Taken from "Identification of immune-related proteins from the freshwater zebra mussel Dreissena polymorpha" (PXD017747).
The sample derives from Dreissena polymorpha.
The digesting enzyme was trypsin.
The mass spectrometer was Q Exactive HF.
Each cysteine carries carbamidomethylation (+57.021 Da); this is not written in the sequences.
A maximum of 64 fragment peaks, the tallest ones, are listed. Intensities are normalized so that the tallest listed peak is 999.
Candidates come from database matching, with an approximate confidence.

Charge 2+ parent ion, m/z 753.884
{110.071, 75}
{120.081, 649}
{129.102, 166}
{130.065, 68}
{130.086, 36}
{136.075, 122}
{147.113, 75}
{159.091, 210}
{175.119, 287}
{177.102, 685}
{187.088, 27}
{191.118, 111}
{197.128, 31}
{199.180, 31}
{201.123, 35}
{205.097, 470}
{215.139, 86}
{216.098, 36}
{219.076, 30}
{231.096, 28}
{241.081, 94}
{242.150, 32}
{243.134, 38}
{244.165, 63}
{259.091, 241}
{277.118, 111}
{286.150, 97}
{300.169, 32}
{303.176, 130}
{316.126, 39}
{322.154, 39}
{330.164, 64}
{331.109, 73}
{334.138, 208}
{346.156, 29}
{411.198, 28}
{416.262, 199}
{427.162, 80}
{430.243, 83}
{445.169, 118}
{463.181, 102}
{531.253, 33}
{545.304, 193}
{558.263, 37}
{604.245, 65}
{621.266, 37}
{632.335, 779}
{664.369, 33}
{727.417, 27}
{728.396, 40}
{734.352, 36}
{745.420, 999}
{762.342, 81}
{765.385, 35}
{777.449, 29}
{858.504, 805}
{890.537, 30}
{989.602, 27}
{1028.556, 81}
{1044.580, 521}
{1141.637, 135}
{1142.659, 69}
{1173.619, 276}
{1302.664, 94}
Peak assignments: y1 +R at 175.12, y2 +Q at 303.18, y3 +L at 416.26, y4 +E at 545.30, y5 +S at 632.34, y6 +L at 745.42, y7 +L at 858.50, y8 +W at 1044.58, y9 +E at 1173.62, y10 +E at 1302.66, b2 +GF at 205.10, b3 +E at 334.14, b4 +E at 463.18, b6 +WL at 762.34, y2-NH3 at 286.15, y6-H2O at 727.42, y6-NH3 at 728.40, b2-H2O at 187.09, b3-H2O at 316.13, b4-H2O at 445.17, a2 at 177.10, a6 at 734.35, internal-LS at 201.12, internal-EL-CO at 215.14, internal-EE-CO at 231.10, internal-EE-H2O at 241.08, internal-LQ at 242.15, internal-EL at 243.13, internal-EE at 259.09, internal-FE at 277.12, internal-WL at 300.17, internal-LSE at 330.16, immonium F at 120.08, immonium W at 159.09
Call: GFEEWLLSELQR
Estimated confidence: near certain, 99%
Modified residues: none
Formula: C69H103N17O21
Share of listed intensity explained: 81%
Backbone bonds with an ion: 10 of 11
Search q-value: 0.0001
From protein: F-actin cross-linking protein (DPMN_090261, A0A9D4KXE1)
Position in protein: 376-387
Species: Dreissena polymorpha
Observed mass: 1505.753 Da
Stretches of unproven order: G1-F2